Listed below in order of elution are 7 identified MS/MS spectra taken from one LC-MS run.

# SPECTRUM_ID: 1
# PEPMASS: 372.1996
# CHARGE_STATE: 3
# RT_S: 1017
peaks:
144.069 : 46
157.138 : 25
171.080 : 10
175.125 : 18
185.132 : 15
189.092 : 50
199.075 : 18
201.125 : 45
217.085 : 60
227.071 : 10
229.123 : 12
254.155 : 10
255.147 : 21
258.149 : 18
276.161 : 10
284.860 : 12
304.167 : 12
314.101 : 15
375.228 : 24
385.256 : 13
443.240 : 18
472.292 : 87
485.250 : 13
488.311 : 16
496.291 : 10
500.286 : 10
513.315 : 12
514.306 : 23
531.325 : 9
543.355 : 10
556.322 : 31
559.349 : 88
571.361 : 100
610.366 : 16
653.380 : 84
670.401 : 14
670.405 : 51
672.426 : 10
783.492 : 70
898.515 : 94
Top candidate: DTDLPLRER [high, 99%]
Theoretical neutral mass: 1113.5778 Da; Mass error: -0.8 ppm; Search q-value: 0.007
Peak labels: 144.069 y2-NH3++, 189.092 a2, 199.075 b2-H2O, 217.085 b2, 304.167 y2, 314.101 b3-H2O, 443.240 y3-NH3, 496.291 internal PLRE, 500.286 y8++, 556.322 y4-NH3, 653.380 y5-NH3, 670.401 y5, 783.492 y6, 898.515 y7

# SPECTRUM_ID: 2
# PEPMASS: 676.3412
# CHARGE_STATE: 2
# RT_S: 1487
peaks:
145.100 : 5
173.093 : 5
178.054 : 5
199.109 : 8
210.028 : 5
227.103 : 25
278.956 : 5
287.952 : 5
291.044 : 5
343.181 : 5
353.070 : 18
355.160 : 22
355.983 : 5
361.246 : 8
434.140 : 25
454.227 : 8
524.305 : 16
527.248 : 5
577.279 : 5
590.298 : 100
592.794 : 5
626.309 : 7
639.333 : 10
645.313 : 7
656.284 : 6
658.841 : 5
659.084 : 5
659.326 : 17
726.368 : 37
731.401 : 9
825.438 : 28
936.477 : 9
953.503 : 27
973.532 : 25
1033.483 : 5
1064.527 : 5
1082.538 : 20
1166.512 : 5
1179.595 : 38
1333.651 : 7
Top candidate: ATPEQVSDYTLK [high, 99%]
Theoretical neutral mass: 1350.6667 Da; Mass error: +0.8 ppm; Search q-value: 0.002
Peak labels: 145.100 a2, 173.093 b2, 199.109 internal TP, 227.103 internal PE, 355.160 internal PEQ, 361.246 y3, 524.305 y4, 527.248 b5, 590.298 y10++, 626.309 b6, 639.333 y5, 726.368 y6, 825.438 y7, 936.477 y8-NH3, 953.503 y8, 1064.527 y9-H2O, 1082.538 y9, 1179.595 y10

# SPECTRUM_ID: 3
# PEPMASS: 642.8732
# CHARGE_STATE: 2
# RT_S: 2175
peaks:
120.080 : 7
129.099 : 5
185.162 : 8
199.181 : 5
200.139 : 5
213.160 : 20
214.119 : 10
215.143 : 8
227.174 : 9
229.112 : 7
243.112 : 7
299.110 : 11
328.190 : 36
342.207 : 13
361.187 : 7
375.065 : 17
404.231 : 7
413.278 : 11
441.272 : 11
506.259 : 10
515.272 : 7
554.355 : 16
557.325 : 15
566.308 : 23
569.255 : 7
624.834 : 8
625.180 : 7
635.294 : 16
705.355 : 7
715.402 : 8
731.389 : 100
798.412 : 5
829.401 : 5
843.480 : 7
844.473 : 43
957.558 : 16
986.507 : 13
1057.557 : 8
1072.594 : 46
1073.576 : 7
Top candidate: VIDLISSPDVVK [fairly high, 90%]
Theoretical neutral mass: 1283.7337 Da; Mass error: -1.4 ppm; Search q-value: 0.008
Peak labels: 185.162 a2, 199.181 internal LI-CO, 213.160 b2, 227.174 internal LI, 328.190 b3, 413.278 a4, 441.272 b4, 554.355 b5, 557.325 y5, 731.389 y7, 844.473 y8, 957.558 y9, 1072.594 y10

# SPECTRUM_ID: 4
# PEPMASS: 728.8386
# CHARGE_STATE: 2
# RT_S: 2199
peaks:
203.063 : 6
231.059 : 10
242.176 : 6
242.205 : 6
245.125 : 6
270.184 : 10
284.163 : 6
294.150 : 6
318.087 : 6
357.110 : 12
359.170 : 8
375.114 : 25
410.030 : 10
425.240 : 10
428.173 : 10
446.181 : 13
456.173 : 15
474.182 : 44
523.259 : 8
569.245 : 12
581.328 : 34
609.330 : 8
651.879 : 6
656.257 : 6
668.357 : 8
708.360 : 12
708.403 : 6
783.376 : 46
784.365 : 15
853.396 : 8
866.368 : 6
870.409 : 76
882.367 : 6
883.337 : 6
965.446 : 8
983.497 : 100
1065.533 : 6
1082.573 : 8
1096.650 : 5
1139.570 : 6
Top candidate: DDSGVLSPYNFSR [high, 99%]
Theoretical neutral mass: 1455.6630 Da; Mass error: -0.3 ppm; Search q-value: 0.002
Peak labels: 203.063 a2, 231.059 b2, 245.125 y2-NH3, 318.087 b3, 357.110 b4-H2O, 375.114 b4, 456.173 b5-H2O, 474.182 b5, 523.259 y4, 783.376 y6, 853.396 y7-NH3, 870.409 y7, 983.497 y8, 1065.533 y9-NH3, 1082.573 y9, 1139.570 y10

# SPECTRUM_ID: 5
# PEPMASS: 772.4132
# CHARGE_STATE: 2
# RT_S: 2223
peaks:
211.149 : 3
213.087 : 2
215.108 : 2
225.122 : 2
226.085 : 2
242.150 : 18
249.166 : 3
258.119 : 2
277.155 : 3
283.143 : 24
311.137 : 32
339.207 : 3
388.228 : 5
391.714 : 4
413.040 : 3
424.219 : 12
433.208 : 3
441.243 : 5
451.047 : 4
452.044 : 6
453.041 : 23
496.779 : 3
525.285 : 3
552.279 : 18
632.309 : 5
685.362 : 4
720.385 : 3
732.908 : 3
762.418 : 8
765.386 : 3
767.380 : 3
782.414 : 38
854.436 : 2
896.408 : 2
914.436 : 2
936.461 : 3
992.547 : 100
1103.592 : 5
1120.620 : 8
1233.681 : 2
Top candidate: FYLQPLPPAEAAAR [fairly high, 90%]
Theoretical neutral mass: 1542.8195 Da; Mass error: -4.9 ppm; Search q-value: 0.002
Peak labels: 242.150 internal LQ, 277.155 internal YL, 283.143 a2, 311.137 b2, 388.228 y4, 391.714 y8++, 424.219 b3, 496.779 y10++, 552.279 b4, 632.309 b5-NH3, 685.362 y7, 762.418 b6, 765.386 y8-NH3, 782.414 y8, 992.547 y10, 1103.592 y11-NH3, 1120.620 y11, 1233.681 y12

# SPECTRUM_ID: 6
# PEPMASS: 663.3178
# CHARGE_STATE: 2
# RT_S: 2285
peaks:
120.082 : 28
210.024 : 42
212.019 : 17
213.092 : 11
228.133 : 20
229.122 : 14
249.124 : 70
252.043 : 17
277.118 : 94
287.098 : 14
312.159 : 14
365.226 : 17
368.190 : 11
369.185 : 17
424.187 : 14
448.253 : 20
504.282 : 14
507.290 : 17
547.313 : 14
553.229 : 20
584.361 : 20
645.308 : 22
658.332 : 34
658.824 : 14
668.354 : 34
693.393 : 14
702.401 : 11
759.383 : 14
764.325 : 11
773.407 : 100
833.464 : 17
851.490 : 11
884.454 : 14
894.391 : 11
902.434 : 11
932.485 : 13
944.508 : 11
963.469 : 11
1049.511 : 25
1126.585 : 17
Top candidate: FEFEPVDKLDS [fairly high, 90%]
Theoretical neutral mass: 1324.6187 Da; Mass error: +1.8 ppm; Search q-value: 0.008
Peak labels: 120.082 imm F, 249.124 a2, 277.118 b2, 424.187 b3, 553.229 b4, 658.332 y6-H2O, 773.407 y7, 902.434 y8, 1049.511 y9

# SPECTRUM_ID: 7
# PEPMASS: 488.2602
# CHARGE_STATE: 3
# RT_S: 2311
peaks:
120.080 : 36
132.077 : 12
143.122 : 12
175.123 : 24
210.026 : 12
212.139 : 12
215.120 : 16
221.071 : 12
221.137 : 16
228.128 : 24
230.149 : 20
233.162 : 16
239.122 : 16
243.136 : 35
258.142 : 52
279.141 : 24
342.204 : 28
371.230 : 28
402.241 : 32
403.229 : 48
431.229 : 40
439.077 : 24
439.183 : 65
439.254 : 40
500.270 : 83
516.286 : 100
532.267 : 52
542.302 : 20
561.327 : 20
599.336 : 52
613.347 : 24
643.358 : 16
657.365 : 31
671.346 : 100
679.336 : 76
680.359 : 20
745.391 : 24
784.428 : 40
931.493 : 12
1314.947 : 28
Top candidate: RSQLGEIFELDR [fairly high, 90%]
Theoretical neutral mass: 1461.7576 Da; Mass error: +0.8 ppm; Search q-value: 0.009
Peak labels: 120.080 imm F, 403.229 y3, 532.267 y4, 542.302 b5, 671.346 b6, 679.336 y5, 784.428 b7, 931.493 b8

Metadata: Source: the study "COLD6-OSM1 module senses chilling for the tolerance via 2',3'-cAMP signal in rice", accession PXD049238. Organism(s): Oryza sativa. Three-leaf seedlings treated 1 h at 4 °C; total protein extracted, anti-GFP co-immunoprecipitation with protein A/G beads, SDS-PAGE; LC-MS/MS on TripleTOF 5600. Sample details: material: seedlings; genotype: COLD6ind-GFP transgenic; treatment: chilling 4 °C; time: 1 h chilling, three-leaf stage; extract: anti-GFP immunoprecipitate. Protease: trypsin. The instrument used was TripleTOF 5600.